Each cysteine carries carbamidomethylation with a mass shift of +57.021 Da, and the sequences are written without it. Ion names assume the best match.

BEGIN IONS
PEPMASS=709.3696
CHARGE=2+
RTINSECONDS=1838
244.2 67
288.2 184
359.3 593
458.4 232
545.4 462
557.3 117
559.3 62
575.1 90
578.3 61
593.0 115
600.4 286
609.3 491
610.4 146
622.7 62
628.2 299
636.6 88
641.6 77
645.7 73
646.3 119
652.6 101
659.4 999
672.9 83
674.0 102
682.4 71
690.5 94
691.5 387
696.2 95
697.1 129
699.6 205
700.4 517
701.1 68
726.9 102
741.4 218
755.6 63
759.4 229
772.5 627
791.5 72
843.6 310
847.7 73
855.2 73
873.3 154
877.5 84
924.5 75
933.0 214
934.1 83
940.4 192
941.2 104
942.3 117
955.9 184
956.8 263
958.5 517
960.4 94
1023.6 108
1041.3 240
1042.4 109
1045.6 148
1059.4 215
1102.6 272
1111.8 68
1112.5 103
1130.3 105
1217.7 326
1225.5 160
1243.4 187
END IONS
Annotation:
- y3, 359.3
- y4, 458.4
- y5, 545.4
- y6, 659.4
- y7, 772.5
- y8, 843.6
- y9, 958.5
- y10, 1045.6
- y11, 1102.6
- y12, 1217.7
- y12++, 609.3
- b6, 575.1
- b7, 646.3
- b8, 759.4
- b9, 873.3
- b10, 960.4
- b11, 1059.4
- y7-NH3, 755.6
- b6-H2O, 557.3
- b7-H2O, 628.2
- b8-H2O, 741.4
- b12-H2O, 1112.5
- b13-H2O, 1225.5
- y2 or a3, 288.2
- p-H2O++, 700.4
Suggested sequence: SLDGSDALNSVALR
P(correct): 0.99
Calculated mass: 1416.7209 Da
Error: +2.7 ppm
Share of listed intensity explained: 61%
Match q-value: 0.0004
Protein match: Leucine-, isoleucine-, valine-, threonine-, and alanine-binding protein (braC_1, A0A136WHP6)
Species: Anaerotignum neopropionicum

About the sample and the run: The study's record names Acetobacterium wieringae and Anaerotignum neopropionicum DSM 3847. Sample details: strain: Acetobacterium wieringae strain JM + Anaerotignum neopropionicum DSM 3847; material: cell pellet; treatment: carbon monoxide with 20 mM acetate; medium: basal medium with 1 mM formate, 0.1 g/L yeast extract, 20 mM acetate, CO/N2/CO2 (50:30:20) headspace; time: day 15; extract: SDS lysate, in-gel trypsin digest; fraction: gel slice 1. For digestion, trypsin was used. Instrument: LTQ Orbitrap (fragmentation by CID). Fragment masses are of low resolution, good to about 0.5 m/z.